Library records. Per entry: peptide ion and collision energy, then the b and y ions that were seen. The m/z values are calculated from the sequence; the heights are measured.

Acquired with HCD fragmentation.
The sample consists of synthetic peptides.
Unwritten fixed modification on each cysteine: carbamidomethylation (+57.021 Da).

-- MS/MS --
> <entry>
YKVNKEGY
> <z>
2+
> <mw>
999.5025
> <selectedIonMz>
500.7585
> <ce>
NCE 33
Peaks
ion at 182.081, 24.0 "y1"
ion at 239.103, 14.0 "y2"
ion at 292.166, 34.0 "b2"
ion at 368.145, 2.0 "y3"
ion at 381.711, 1.0 "b6²⁺"
ion at 391.234, 16.0 "b3"
ion at 410.222, 7.0 "b7²⁺"
ion at 419.227, 68.0 "y7²⁺"
ion at 496.240, 32.0 "y4"
ion at 505.277, 2.0 "b4"
ion at 610.283, 41.0 "y5"
ion at 633.372, 2.0 "b5"
ion at 709.352, 100.0 "y6"
ion at 762.414, 2.0 "b6"
ion at 819.436, 5.0 "b7"
ion at 837.446, 27.0 "y7"

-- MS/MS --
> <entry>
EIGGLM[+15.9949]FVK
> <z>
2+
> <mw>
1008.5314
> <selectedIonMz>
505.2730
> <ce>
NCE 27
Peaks
ion at 147.113, 55.0 "y1"
ion at 243.134, 10.0 "b2"
ion at 246.181, 13.0 "y2"
ion at 327.188, 3.0 "y5²⁺"
ion at 355.699, 8.0 "y6²⁺"
ion at 384.210, 33.0 "y7²⁺"
ion at 393.250, 18.0 "y3"
ion at 440.752, 3.0 "y8²⁺"
ion at 540.285, 33.0 "y4"
ion at 653.369, 17.0 "y5"
ion at 710.391, 14.0 "y6"
ion at 767.412, 100.0 "y7"

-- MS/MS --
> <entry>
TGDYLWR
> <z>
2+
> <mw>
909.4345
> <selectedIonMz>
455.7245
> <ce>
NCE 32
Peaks
ion at 159.076, 63.0 "b2"
ion at 175.119, 43.0 "y1"
ion at 274.103, 58.0 "b3"
ion at 319.176, 4.0 "y4²⁺"
ion at 361.198, 61.0 "y2"
ion at 437.167, 3.0 "b4"
ion at 474.282, 66.0 "y3"
ion at 550.251, 1.0 "b5"
ion at 637.346, 100.0 "y4"
ion at 752.373, 76.0 "y5"
ion at 809.394, 78.0 "y6"

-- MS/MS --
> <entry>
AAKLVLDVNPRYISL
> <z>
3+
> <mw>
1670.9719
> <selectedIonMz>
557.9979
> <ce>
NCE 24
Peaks
ion at 132.102, 58.0 "y1"
ion at 143.081, 4.0 "b2"
ion at 219.134, 100.0 "y2"
ion at 271.176, 5.0 "b3"
ion at 298.710, 2.0 "b6²⁺"
ion at 332.218, 2.0 "y3"
ion at 356.224, 15.0 "b7²⁺"
ion at 374.721, 19.0 "y6²⁺"
ion at 384.261, 12.0 "b4"
ion at 405.758, 9.0 "b8²⁺"
ion at 431.743, 9.0 "y7²⁺"
ion at 462.779, 7.0 "b9²⁺"
ion at 481.277, 4.0 "y8²⁺"
ion at 483.329, 25.0 "b5"
ion at 589.356, 10.0 "b11²⁺"
ion at 595.332, 1.0 "y10²⁺"
ion at 596.413, 15.0 "b6"
ion at 651.382, 2.0 "y5"
ion at 670.888, 38.0 "b12²⁺"
ion at 711.440, 67.0 "b7"
ion at 727.430, 87.0 "b13²⁺"
ion at 748.435, 83.0 "y6"
ion at 765.456, 3.0 "y13²⁺"
ion at 770.946, 64.0 "b14²⁺"
ion at 810.508, 25.0 "b8"
ion at 862.478, 26.0 "y7"
ion at 924.551, 5.0 "b9"
ion at 961.547, 1.0 "y8"
ion at 1076.573, 1.0 "y9"

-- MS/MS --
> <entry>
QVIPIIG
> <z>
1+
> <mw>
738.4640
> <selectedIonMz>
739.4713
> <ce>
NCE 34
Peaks
ion at 189.123, 19.0 "y2"
ion at 228.134, 79.0 "b2"
ion at 302.207, 4.0 "y3"
ion at 341.218, 37.0 "b3"
ion at 399.260, 100.0 "y4"
ion at 438.271, 10.0 "b4"
ion at 512.344, 13.0 "y5"
ion at 551.355, 10.0 "b5"
ion at 664.439, 3.0 "b6"